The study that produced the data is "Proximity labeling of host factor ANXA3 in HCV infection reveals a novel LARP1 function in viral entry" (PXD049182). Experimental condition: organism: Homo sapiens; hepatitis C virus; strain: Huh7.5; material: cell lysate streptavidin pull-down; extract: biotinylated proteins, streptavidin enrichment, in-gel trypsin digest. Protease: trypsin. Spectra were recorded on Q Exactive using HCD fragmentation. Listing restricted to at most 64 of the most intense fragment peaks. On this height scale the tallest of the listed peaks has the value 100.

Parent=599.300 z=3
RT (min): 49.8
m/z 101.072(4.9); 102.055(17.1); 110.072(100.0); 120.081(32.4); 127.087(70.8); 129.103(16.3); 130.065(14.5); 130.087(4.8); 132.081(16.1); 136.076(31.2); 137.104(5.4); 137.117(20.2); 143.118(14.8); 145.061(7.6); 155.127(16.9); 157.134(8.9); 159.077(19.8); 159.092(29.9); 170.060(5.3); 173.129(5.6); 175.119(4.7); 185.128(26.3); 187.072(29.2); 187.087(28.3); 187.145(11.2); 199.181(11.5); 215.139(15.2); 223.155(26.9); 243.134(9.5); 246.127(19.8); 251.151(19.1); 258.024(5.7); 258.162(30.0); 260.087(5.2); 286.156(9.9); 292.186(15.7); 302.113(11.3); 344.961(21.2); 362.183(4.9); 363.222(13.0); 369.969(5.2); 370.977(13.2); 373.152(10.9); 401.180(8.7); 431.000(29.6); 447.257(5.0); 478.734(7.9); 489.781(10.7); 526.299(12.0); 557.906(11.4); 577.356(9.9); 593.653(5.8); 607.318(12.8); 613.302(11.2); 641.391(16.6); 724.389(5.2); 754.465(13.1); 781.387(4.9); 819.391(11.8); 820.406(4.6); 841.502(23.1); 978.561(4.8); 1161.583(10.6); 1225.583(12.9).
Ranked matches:
1. VWDAVSGDELM[Oxidation]TLAHK[Label:13C(6)15N(2)] (prob. 0.90)
Mods: oxidation on M11 and a heavy SILAC label on K16 | Calculated mass: 1794.8702 Da | Explained intensity: 31% | Bond coverage: 8 of 15 | Observed mass: 1794.878 Da | Order not shown by the fragments: V1-W2, A4-V5, S6-L10, T12-L13
Fragment annotation: 110.072 [imm H], 258.162 [a2], 159.092 [imm W], 137.117 [y1-H2O], 102.055 [imm E], 155.127 [y1], 292.186 [y2], 363.222 [y3], 1225.583 [y11], 613.302 [y11++], 373.152 [WDA internal], 286.156 [b2], 577.356 [y5], 401.180 [b3], 260.087 [SGD internal], 724.389 [y6]